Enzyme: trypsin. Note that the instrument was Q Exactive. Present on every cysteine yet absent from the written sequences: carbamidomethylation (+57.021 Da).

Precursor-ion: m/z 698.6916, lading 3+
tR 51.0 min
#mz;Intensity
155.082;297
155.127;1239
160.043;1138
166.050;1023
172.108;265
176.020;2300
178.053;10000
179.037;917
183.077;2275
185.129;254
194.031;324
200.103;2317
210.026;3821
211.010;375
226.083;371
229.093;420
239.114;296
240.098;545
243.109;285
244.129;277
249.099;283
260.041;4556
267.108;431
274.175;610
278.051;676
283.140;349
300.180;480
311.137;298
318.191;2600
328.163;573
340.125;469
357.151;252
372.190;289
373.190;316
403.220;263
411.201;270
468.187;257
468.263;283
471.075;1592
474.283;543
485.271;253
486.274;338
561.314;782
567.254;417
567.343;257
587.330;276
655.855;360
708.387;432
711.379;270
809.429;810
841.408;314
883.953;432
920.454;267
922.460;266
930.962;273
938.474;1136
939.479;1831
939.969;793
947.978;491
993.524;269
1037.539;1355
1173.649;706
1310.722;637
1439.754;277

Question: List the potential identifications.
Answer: AQQNNVEHK[+8.0142]VETFSGVYK[+8.0142] (confidence 0.99)

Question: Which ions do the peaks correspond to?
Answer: 155.127 [y1], 172.108 [a2], 183.077 [b2-17], 200.103 [b2], 244.129 [int. SGV], 300.180 [y2-18], 311.137 [b3-17], 318.191 [y2], 328.163 [b3], 357.151 [int. QNN], 403.220 [int. EHK[+8.0142]], 474.283 [y4], 561.314 [y5], 587.330 [y10^2], 655.855 [y11^2], 708.387 [y6], 711.379 [y12-18^2], 809.429 [y7], 883.953 [y15^2], 920.454 [y8-18], 938.474 [y8], 939.479 [y16-17^2], 947.978 [y16^2], 1037.539 [y9], 1173.649 [y10], 1310.722 [y11], 1439.754 [y12]

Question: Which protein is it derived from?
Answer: Small ribosomal subunit protein eS7 (RPS7, P62081), residues 161 to 178.

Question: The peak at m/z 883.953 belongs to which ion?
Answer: m/z 883.953 is assigned as y15^2, that is, the last 15 residues (NNVEHKVETFSGVYK), charge 2+.

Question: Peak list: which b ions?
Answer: b2 and b3.